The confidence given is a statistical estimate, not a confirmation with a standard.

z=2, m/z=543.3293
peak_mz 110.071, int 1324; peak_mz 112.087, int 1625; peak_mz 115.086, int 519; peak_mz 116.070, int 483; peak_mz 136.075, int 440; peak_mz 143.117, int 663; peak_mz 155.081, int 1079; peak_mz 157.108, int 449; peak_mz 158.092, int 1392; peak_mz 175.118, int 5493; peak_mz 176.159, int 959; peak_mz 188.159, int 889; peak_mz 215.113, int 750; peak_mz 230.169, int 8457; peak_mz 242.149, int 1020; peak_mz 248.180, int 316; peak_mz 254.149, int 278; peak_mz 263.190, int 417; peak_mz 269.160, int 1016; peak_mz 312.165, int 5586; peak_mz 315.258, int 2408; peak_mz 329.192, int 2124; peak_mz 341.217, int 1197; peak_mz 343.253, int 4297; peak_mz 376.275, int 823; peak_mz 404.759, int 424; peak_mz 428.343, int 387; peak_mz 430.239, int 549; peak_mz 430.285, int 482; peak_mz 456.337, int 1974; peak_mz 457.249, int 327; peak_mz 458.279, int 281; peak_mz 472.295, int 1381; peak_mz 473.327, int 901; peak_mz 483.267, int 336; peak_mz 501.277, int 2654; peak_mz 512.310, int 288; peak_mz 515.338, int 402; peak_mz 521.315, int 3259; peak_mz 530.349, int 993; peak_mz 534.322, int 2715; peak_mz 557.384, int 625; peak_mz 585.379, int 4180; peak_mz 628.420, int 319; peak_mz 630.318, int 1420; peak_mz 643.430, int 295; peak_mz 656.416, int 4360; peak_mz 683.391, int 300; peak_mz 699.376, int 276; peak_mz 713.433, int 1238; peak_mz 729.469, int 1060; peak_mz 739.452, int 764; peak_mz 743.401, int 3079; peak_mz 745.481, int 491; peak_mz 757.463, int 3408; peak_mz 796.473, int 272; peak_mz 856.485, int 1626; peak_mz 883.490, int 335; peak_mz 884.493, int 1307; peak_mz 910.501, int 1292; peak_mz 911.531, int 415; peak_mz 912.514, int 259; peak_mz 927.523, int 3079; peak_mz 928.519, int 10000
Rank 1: (tmt)-LLEATPGR
Probability correct: 99%
Mods: a TMT 6/10/11-plex tag on the N-terminus | Monoisotopic mass: 1084.6443 Da | Mass error: -0.3 ppm | Matched intensity: 61% | Bonds covered: 6 of 7 | Measured neutral mass: 1084.644 Da
Fragment ions: 175.118 = y(1) | 329.192 = y(3) | 430.239 = y(4) | 501.277 = y(5) | 630.318 = y(6) | 743.401 = y(7) | 343.253 = b(1) | 456.337 = b(2) | 585.379 = b(3) | 656.416 = b(4) | 757.463 = b(5) | 911.531 = b(7) | 157.108 = y(1)-H2O | 158.092 = y(1)-NH3 | 215.113 = y(2)-NH3 | 312.165 = y(3)-NH3 | 483.267 = y(5)-H2O | 739.452 = b(5)-H2O | 315.258 = a(1) | 428.343 = a(2) | 557.384 = a(3) | 628.420 = a(4) | 729.469 = a(5) | 534.322 = prec-H2O(2+) | 155.081 = PG internal | 112.087 = Imm-R-NH3 | 230.169 = whole tag

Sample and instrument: Species: Nematostella vectensis. Sample details: material: decellularized mesoglea (extracellular matrix). Protein cleavage by trypsin. Instrument for these spectra: Q Exactive.